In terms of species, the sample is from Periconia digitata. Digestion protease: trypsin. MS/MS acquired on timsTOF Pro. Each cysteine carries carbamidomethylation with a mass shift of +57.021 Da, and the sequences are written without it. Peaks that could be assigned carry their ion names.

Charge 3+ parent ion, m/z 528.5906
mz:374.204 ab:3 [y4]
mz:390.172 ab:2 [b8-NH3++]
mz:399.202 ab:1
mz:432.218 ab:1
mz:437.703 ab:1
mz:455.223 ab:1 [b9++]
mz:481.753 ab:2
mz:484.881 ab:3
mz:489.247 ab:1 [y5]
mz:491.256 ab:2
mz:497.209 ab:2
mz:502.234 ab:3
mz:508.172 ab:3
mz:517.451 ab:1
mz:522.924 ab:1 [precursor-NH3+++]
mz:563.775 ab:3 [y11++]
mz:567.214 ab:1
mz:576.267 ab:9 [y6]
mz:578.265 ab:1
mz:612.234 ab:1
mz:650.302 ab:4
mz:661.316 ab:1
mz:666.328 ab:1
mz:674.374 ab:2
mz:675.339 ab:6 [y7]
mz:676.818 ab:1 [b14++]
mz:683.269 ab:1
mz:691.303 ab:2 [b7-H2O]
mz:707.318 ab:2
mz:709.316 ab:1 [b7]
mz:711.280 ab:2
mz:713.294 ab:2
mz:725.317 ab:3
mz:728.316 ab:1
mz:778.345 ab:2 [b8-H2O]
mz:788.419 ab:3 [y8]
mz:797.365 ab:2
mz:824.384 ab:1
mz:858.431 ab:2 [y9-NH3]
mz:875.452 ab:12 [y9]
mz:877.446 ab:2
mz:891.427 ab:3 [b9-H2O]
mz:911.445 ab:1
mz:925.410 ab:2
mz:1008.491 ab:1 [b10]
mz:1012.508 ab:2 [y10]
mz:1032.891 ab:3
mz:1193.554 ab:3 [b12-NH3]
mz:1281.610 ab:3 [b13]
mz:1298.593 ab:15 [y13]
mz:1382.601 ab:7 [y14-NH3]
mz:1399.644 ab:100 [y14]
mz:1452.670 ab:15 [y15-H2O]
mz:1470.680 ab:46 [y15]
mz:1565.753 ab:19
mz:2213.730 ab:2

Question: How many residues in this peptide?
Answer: 16 residues.

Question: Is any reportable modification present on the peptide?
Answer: Negative.

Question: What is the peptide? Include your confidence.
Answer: IATGDNHSLVSDAAGR (0.99)

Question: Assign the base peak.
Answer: That peak, m/z 1399.644, is y14: the last 14 residues (TGDNHSLVSDAAGR), charge 1+.

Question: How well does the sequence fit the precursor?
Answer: theoretical_mz=528.5973; error=-12.6 ppm.